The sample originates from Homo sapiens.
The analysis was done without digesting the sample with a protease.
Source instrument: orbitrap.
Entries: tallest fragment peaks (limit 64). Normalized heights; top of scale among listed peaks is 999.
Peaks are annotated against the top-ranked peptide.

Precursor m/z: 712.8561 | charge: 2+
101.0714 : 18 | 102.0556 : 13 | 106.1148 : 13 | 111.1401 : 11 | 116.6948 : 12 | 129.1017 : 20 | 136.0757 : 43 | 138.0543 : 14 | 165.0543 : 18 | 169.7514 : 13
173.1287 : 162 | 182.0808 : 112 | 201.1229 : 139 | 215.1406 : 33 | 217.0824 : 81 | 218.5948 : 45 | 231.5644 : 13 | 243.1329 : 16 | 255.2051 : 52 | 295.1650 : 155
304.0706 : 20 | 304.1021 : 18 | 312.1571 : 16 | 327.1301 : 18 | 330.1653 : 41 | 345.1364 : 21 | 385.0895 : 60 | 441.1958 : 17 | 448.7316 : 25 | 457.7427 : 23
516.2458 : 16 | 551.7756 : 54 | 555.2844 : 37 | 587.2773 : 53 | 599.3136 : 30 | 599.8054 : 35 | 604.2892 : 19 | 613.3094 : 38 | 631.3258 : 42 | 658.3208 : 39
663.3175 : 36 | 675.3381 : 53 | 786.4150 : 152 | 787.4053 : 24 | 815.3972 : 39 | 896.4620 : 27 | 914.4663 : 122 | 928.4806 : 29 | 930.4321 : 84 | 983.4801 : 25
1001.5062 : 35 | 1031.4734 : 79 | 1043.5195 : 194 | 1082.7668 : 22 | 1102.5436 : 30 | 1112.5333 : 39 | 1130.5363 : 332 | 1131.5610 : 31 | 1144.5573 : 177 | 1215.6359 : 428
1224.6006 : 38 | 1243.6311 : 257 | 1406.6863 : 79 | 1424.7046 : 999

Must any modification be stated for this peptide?
No, none.

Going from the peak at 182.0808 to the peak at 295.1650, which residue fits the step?
The gap amounts to 113.0842; the matching residue is leucine or isoleucine (L/I) at residue mass 113.0841.

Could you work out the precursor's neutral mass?
Neutral mass: 1423.698 Da; formula: (m/z − 1.00728) × 2.

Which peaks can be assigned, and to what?
101.0714 → imm Q
102.0556 → imm E
136.0757 → imm Y
173.1287 → a2
182.0808 → y1
201.1229 → b2
295.1650 → y2
312.1571 → int. SEL-H2O
330.1653 → int. SEL
448.7316 → b8-H2O^2
457.7427 → b8^2
555.2844 → y9^2
587.2773 → b5
604.2892 → y10-NH3^2
613.3094 → b11-H2O^2
658.3208 → b6
663.3175 → y11^2
786.4150 → b7
896.4620 → b8-H2O
914.4663 → b8
983.4801 → b9-H2O
1001.5062 → b9
1102.5436 → a10
1112.5333 → b10-H2O
1130.5363 → b10
1215.6359 → a11
1224.6006 → y10
1243.6311 → b11
1424.7046 → precursor

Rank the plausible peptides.
VTDDRAKQSELY
Chance of being right: 0.99
Other candidates: -

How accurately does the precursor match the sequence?
The theoretical value, m/z 712.8544, yields a relative error of +2.3 ppm.

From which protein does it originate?
Ubiquitin carboxyl-terminal hydrolase 54 (USP54, Q70EL1), residues 280 to 291.